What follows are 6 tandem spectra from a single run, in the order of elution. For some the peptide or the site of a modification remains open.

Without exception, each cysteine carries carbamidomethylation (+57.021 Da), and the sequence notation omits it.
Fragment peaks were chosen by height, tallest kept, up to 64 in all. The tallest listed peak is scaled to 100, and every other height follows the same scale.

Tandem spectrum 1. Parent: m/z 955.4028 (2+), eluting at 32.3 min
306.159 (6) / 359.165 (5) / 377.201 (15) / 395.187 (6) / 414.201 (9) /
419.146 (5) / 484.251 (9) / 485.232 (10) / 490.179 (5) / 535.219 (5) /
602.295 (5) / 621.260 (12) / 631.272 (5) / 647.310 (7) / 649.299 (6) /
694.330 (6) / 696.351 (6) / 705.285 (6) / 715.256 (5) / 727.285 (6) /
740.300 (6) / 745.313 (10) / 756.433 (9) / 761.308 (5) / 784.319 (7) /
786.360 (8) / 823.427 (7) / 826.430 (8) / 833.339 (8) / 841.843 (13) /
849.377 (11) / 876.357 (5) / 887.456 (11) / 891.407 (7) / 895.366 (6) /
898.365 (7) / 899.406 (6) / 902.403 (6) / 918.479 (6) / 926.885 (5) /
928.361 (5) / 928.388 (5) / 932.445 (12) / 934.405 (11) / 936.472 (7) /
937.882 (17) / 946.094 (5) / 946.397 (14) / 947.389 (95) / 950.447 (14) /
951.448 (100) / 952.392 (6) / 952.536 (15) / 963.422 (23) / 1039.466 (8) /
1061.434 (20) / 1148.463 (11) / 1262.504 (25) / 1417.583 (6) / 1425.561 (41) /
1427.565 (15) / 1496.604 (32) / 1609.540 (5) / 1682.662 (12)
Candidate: NIN(deam)AAYNSNPNDEDAMR
Confidence in the match: probable, 90%
Alternative assignments: N(deam)INAAYNSNPNDEDAMR - outside chance, 5%
Positional isomers that this scan does not fully resolve.
Chemical formula: C76H116N24O32S
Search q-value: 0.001
Identified fragments for the leading candidate:
306.159 (6) y2 / 359.165 (5) unassigned / 377.201 (15) y3 / 395.187 (6) unassigned / 414.201 (9) b4 /
419.146 (5) unassigned / 484.251 (9) unassigned / 485.232 (10) b5 / 490.179 (5) unassigned / 535.219 (5) unassigned /
602.295 (5) unassigned / 621.260 (12) y5 / 631.272 (5) b6-17 / 647.310 (7) unassigned / 649.299 (6) unassigned /
694.330 (6) unassigned / 696.351 (6) unassigned / 705.285 (6) unassigned / 715.256 (5) unassigned / 727.285 (6) unassigned /
740.300 (6) y13-17^2 / 745.313 (10) b7-17 / 756.433 (9) unassigned / 761.308 (5) unassigned / 784.319 (7) y14^2 /
786.360 (8) unassigned / 823.427 (7) unassigned / 826.430 (8) unassigned / 833.339 (8) y15-17^2 / 841.843 (13) y15^2 /
849.377 (11) b8 / 876.357 (5) unassigned / 887.456 (11) unassigned / 891.407 (7) unassigned / 895.366 (6) unassigned /
898.365 (7) y16^2 / 899.406 (6) unassigned / 902.403 (6) unassigned / 918.479 (6) unassigned / 926.885 (5) unassigned /
928.361 (5) unassigned / 928.388 (5) unassigned / 932.445 (12) unassigned / 934.405 (11) unassigned / 936.472 (7) unassigned /
937.882 (17) unassigned / 946.094 (5) unassigned / 946.397 (14) parent-18^2 / 947.389 (95) y8 / 950.447 (14) unassigned /
951.448 (100) unassigned / 952.392 (6) unassigned / 952.536 (15) unassigned / 963.422 (23) b9 / 1039.466 (8) unassigned /
1061.434 (20) y9 / 1148.463 (11) y10 / 1262.504 (25) y11 / 1417.583 (6) unassigned / 1425.561 (41) y12 /
1427.565 (15) unassigned / 1496.604 (32) y13 / 1609.540 (5) unassigned / 1682.662 (12) y15

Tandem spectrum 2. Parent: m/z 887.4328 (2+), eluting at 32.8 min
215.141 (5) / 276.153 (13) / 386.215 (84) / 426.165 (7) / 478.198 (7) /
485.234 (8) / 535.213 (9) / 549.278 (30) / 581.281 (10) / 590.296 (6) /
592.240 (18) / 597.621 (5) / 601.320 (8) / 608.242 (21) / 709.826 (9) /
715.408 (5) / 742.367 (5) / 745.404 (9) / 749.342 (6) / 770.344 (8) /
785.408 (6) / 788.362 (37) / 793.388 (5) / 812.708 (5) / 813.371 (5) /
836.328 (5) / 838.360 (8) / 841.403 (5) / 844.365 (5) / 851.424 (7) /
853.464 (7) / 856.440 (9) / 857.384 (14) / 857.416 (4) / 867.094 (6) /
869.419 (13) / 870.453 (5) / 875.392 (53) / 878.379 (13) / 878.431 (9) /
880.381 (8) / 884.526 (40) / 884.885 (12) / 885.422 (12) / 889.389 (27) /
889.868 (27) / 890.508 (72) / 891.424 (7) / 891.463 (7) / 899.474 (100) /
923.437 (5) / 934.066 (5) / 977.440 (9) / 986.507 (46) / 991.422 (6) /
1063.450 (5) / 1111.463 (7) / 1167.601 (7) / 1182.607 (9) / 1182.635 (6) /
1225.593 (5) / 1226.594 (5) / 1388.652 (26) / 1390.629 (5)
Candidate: GM(ox)VSSGGPVSPGPVYPGGR
Confidence in the match: secure, 99%
Chemical formula: C76H120N22O25S
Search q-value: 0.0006
Identified fragments:
215.141 (5) unassigned / 276.153 (13) unassigned / 386.215 (84) y4 / 426.165 (7) unassigned / 478.198 (7) b5 /
485.234 (8) unassigned / 535.213 (9) b6 / 549.278 (30) y5 / 581.281 (10) unassigned / 590.296 (6) unassigned /
592.240 (18) b7 / 597.621 (5) unassigned / 601.320 (8) unassigned / 608.242 (21) unassigned / 709.826 (9) unassigned /
715.408 (5) unassigned / 742.367 (5) unassigned / 745.404 (9) y7 / 749.342 (6) unassigned / 770.344 (8) b9-18 /
785.408 (6) y17^2 / 788.362 (37) b9 / 793.388 (5) unassigned / 812.708 (5) unassigned / 813.371 (5) unassigned /
836.328 (5) unassigned / 838.360 (8) unassigned / 841.403 (5) unassigned / 844.365 (5) unassigned / 851.424 (7) unassigned /
853.464 (7) unassigned / 856.440 (9) unassigned / 857.384 (14) b10-18 / 857.416 (4) unassigned / 867.094 (6) unassigned /
869.419 (13) unassigned / 870.453 (5) unassigned / 875.392 (53) b10 / 878.379 (13) unassigned / 878.431 (9) parent-18^2 /
880.381 (8) unassigned / 884.526 (40) unassigned / 884.885 (12) unassigned / 885.422 (12) unassigned / 889.389 (27) unassigned /
889.868 (27) unassigned / 890.508 (72) unassigned / 891.424 (7) unassigned / 891.463 (7) unassigned / 899.474 (100) y9 /
923.437 (5) unassigned / 934.066 (5) unassigned / 977.440 (9) unassigned / 986.507 (46) y10 / 991.422 (6) unassigned /
1063.450 (5) unassigned / 1111.463 (7) unassigned / 1167.601 (7) unassigned / 1182.607 (9) unassigned / 1182.635 (6) y12 /
1225.593 (5) b14 / 1226.594 (5) b14 isotope / 1388.652 (26) b15 / 1390.629 (5) unassigned

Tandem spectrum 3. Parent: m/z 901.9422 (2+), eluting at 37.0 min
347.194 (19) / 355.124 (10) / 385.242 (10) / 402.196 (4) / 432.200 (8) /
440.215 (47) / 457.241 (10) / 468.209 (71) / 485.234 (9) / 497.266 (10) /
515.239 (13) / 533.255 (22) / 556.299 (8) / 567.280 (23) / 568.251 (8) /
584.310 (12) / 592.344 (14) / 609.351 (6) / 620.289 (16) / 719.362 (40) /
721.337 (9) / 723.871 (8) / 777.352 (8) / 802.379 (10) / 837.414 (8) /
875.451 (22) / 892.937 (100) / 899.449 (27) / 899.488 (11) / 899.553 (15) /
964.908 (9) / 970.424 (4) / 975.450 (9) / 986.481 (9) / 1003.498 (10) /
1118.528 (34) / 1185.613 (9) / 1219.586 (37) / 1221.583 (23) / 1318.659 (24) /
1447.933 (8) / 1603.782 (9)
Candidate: QAN(deam)GIVTDQGVVSADAEK
Confidence in the match: probable, 95%
Chemical formula: C74H123N21O31
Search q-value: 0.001
Identified fragments:
347.194 (19) y3 / 355.124 (10) b4-17 / 385.242 (10) unassigned / 402.196 (4) unassigned / 432.200 (8) unassigned /
440.215 (47) unassigned / 457.241 (10) a5 / 468.209 (71) b5-17 / 485.234 (9) b5 / 497.266 (10) unassigned /
515.239 (13) y5-18 / 533.255 (22) y5 / 556.299 (8) unassigned / 567.280 (23) b6-17 / 568.251 (8) unassigned /
584.310 (12) b6 / 592.344 (14) unassigned / 609.351 (6) unassigned / 620.289 (16) y6 / 719.362 (40) y7 /
721.337 (9) unassigned / 723.871 (8) unassigned / 777.352 (8) unassigned / 802.379 (10) y16^2 / 837.414 (8) unassigned /
875.451 (22) y9 / 892.937 (100) parent-18^2 / 899.449 (27) unassigned / 899.488 (11) unassigned / 899.553 (15) unassigned /
964.908 (9) unassigned / 970.424 (4) unassigned / 975.450 (9) unassigned / 986.481 (9) y10-17 / 1003.498 (10) y10 /
1118.528 (34) y11 / 1185.613 (9) unassigned / 1219.586 (37) y12 / 1221.583 (23) unassigned / 1318.659 (24) y13 /
1447.933 (8) unassigned / 1603.782 (9) y16

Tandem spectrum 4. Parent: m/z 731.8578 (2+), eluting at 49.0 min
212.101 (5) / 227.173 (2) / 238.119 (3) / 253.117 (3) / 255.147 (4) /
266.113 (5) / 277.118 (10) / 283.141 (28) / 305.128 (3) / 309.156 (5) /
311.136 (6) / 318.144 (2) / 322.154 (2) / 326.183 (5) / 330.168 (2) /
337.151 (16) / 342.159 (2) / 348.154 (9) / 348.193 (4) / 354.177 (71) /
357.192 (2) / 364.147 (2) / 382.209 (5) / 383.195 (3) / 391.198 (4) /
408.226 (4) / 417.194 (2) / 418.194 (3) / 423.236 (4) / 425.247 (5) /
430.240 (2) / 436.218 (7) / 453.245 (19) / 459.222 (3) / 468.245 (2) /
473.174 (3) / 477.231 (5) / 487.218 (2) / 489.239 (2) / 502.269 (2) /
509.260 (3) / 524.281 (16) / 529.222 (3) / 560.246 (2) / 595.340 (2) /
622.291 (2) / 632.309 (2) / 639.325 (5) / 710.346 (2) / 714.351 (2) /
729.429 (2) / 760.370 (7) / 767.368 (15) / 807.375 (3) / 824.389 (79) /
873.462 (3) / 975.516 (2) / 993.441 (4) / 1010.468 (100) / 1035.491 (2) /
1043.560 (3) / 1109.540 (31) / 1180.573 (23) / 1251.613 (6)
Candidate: (+26)-QGAAVWGGADTFTR
Confidence in the match: probable, 90%
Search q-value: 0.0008
Identified fragments:
212.101 (5) b2 / 227.173 (2) unassigned / 238.119 (3) unassigned / 253.117 (3) unassigned / 255.147 (4) a3 /
266.113 (5) b3-17 / 277.118 (10) unassigned / 283.141 (28) b3 / 305.128 (3) unassigned / 309.156 (5) unassigned /
311.136 (6) unassigned / 318.144 (2) unassigned / 322.154 (2) unassigned / 326.183 (5) a4 / 330.168 (2) unassigned /
337.151 (16) b4-17 / 342.159 (2) unassigned / 348.154 (9) unassigned / 348.193 (4) unassigned / 354.177 (71) b4 /
357.192 (2) int AVW / 364.147 (2) unassigned / 382.209 (5) unassigned / 383.195 (3) unassigned / 391.198 (4) unassigned /
408.226 (4) unassigned / 417.194 (2) unassigned / 418.194 (3) unassigned / 423.236 (4) y3 / 425.247 (5) a5 /
430.240 (2) unassigned / 436.218 (7) b5-17 / 453.245 (19) b5 / 459.222 (3) unassigned / 468.245 (2) unassigned /
473.174 (3) unassigned / 477.231 (5) unassigned / 487.218 (2) unassigned / 489.239 (2) unassigned / 502.269 (2) unassigned /
509.260 (3) unassigned / 524.281 (16) y4 / 529.222 (3) unassigned / 560.246 (2) unassigned / 595.340 (2) unassigned /
622.291 (2) unassigned / 632.309 (2) unassigned / 639.325 (5) b6 / 710.346 (2) y6 / 714.351 (2) unassigned /
729.429 (2) unassigned / 760.370 (7) unassigned / 767.368 (15) y7 / 807.375 (3) b9-17 / 824.389 (79) unassigned /
873.462 (3) unassigned / 975.516 (2) unassigned / 993.441 (4) y9-17 / 1010.468 (100) y9 / 1035.491 (2) unassigned /
1043.560 (3) unassigned / 1109.540 (31) y10 / 1180.573 (23) y11 / 1251.613 (6) y12

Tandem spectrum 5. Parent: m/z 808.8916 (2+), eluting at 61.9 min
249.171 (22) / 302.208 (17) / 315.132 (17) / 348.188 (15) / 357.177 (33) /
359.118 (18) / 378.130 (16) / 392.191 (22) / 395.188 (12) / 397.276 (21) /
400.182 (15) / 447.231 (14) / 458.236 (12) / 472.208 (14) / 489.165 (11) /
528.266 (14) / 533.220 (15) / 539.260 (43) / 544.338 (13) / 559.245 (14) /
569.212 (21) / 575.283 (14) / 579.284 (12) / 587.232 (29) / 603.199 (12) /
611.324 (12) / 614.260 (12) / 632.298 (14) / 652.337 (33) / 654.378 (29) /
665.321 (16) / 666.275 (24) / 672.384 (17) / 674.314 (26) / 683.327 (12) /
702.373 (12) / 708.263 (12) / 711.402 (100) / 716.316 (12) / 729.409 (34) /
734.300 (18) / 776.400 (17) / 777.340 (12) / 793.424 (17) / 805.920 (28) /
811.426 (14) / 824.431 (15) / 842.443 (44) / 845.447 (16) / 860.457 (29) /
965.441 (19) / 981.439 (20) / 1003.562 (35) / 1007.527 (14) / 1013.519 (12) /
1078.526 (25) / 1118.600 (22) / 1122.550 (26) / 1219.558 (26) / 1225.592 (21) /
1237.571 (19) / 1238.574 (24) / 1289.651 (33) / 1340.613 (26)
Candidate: (+26)-IHDFLWLAEDGM(ox)K
Confidence in the match: uncertain, 40%
Identified fragments:
249.171 (22) a2 / 302.208 (17) unassigned / 315.132 (17) unassigned / 348.188 (15) unassigned / 357.177 (33) unassigned /
359.118 (18) unassigned / 378.130 (16) unassigned / 392.191 (22) b3 / 395.188 (12) unassigned / 397.276 (21) unassigned /
400.182 (15) unassigned / 447.231 (14) unassigned / 458.236 (12) unassigned / 472.208 (14) unassigned / 489.165 (11) unassigned /
528.266 (14) unassigned / 533.220 (15) unassigned / 539.260 (43) b4 / 544.338 (13) unassigned / 559.245 (14) unassigned /
569.212 (21) unassigned / 575.283 (14) unassigned / 579.284 (12) unassigned / 587.232 (29) unassigned / 603.199 (12) unassigned /
611.324 (12) unassigned / 614.260 (12) unassigned / 632.298 (14) unassigned / 652.337 (33) b5 / 654.378 (29) unassigned /
665.321 (16) unassigned / 666.275 (24) y6 / 672.384 (17) unassigned / 674.314 (26) unassigned / 683.327 (12) unassigned /
702.373 (12) unassigned / 708.263 (12) unassigned / 711.402 (100) unassigned / 716.316 (12) unassigned / 729.409 (34) unassigned /
734.300 (18) unassigned / 776.400 (17) unassigned / 777.340 (12) unassigned / 793.424 (17) unassigned / 805.920 (28) unassigned /
811.426 (14) unassigned / 824.431 (15) unassigned / 842.443 (44) unassigned / 845.447 (16) unassigned / 860.457 (29) unassigned /
965.441 (19) y8 / 981.439 (20) unassigned / 1003.562 (35) unassigned / 1007.527 (14) unassigned / 1013.519 (12) unassigned /
1078.526 (25) y9 / 1118.600 (22) unassigned / 1122.550 (26) unassigned / 1219.558 (26) unassigned / 1225.592 (21) y10 /
1237.571 (19) unassigned / 1238.574 (24) unassigned / 1289.651 (33) unassigned / 1340.613 (26) y11

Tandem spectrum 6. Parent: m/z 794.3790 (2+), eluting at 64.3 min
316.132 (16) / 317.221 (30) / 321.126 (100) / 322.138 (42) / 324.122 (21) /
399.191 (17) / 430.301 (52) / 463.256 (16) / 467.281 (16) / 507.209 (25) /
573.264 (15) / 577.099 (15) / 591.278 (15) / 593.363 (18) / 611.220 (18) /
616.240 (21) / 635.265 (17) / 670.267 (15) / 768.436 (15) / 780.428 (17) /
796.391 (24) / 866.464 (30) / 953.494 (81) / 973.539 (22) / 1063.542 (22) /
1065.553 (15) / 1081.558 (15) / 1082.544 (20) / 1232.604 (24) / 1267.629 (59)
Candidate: (+26)-MYWQSSGEYLAVK
Confidence in the match: probable, 85%
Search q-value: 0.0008
Identified fragments:
316.132 (16) unassigned / 317.221 (30) y3 / 321.126 (100) b2 / 322.138 (42) unassigned / 324.122 (21) unassigned /
399.191 (17) unassigned / 430.301 (52) y4 / 463.256 (16) unassigned / 467.281 (16) unassigned / 507.209 (25) b3 /
573.264 (15) unassigned / 577.099 (15) unassigned / 591.278 (15) unassigned / 593.363 (18) y5 / 611.220 (18) unassigned /
616.240 (21) unassigned / 635.265 (17) b4 / 670.267 (15) unassigned / 768.436 (15) unassigned / 780.428 (17) unassigned /
796.391 (24) unassigned / 866.464 (30) y8 / 953.494 (81) y9 / 973.539 (22) unassigned / 1063.542 (22) y10-18 /
1065.553 (15) unassigned / 1081.558 (15) y10 / 1082.544 (20) unassigned / 1232.604 (24) unassigned / 1267.629 (59) y11

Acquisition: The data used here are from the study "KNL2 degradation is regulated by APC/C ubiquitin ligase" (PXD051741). Organism: Arabidopsis thaliana. The sample: extract: IgG bead affinity purification, in-gel tryptic digest. The protein sample was treated with trypsin for digestion. Note that the instrument was maXis.